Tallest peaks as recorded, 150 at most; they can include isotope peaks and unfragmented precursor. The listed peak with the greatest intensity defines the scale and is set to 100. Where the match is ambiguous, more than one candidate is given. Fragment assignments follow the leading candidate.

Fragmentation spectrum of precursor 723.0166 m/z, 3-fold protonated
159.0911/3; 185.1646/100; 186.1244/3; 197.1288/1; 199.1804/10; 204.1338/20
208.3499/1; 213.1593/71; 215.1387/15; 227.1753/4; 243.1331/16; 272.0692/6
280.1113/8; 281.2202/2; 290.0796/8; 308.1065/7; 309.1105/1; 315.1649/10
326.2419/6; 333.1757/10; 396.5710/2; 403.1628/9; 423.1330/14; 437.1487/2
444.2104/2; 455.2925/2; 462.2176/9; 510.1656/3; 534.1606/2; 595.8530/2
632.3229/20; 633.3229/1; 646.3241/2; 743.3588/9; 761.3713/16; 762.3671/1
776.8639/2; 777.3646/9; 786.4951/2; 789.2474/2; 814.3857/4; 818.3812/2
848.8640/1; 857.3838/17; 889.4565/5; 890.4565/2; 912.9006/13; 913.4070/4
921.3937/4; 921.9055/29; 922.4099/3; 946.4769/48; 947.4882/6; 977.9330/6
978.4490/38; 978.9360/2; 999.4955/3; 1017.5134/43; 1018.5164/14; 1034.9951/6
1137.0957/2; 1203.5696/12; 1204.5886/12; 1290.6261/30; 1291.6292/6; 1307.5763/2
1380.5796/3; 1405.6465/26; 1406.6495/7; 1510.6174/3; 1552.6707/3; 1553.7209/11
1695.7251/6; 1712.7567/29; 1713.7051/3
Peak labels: 204.1338 = y2 | 333.1757 = y3 | 462.2176 = y4 | 632.3229 = y6 | 761.3713 = y7 | 889.4565 = y8 | 946.4769 = y9 | 1017.5134 = y10 | 1290.6261 = y12 | 1405.6465 = y13 | 776.8639 = y14^2 | 1712.7567 = y15 | 921.3937 = y16^2 | 977.9330 = y17^2 | 213.1593 = b2 | 326.2419 = b3 | 455.2925 = b4 | 186.1244 = y2-H2O | 315.1649 = y3-H2O | 444.2104 = y4-H2O | 743.3588 = y7-H2O | 999.4955 = y10-H2O | 1695.7251 = y15-NH3 | 912.9006 = y16-NH3^2 | 185.1646 = a2 | 199.1804 = int. LL-CO | 215.1387 = int. LE-CO | 227.1753 = int. LL | 243.1331 = int. LE | 272.0692 = int. EC(cam)-H2O | 280.1113 = int. C(cam)F-CO | 290.0796 = int. EC(cam) | 308.1065 = int. C(cam)F | 403.1628 = int. LEC(cam) | 423.1330 = int. C(cam)FD | 437.1487 = int. EC(cam)F | 510.1656 = int. C(cam)FDS | 159.0911 = immonium W | 309.1105 = int. C(cam)F 13C | 633.3229 = y6 13C | 890.4565 = y8 13C | 913.4070 = y16-NH3^2 13C | 947.4882 = y9 13C | 1018.5164 = y10 13C | 1291.6292 = y12 13C | 1406.6495 = y13 13C
Ranking:
- VLLEC(cam)FDSWAGKEGLEEGK: almost certain
Modifications: carbamidomethylation on C5 | Calculated mass: 2166.0303 Da | Precursor error: -1.1 ppm | Backbone bonds with an ion: 14 of 18 | Observed mass: 2166.028 Da | Order not fixed by the main ion series: V1-L2, S8-W9, G14-L15, G18-K19

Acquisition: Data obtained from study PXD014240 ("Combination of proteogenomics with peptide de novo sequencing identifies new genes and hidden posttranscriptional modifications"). Organism(s): Sordaria macrospora. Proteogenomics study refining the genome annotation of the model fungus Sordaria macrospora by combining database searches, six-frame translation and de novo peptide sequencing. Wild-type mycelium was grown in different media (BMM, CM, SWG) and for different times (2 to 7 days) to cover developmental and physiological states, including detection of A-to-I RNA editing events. Sample details: strain: R19027 (wild type); genotype: wild type; genome: PRJNA391581; material: mycelium; time: 7 days; medium: BMM liquid medium; method: trypsin digestion, pH 8. Proteolytic enzyme: trypsin.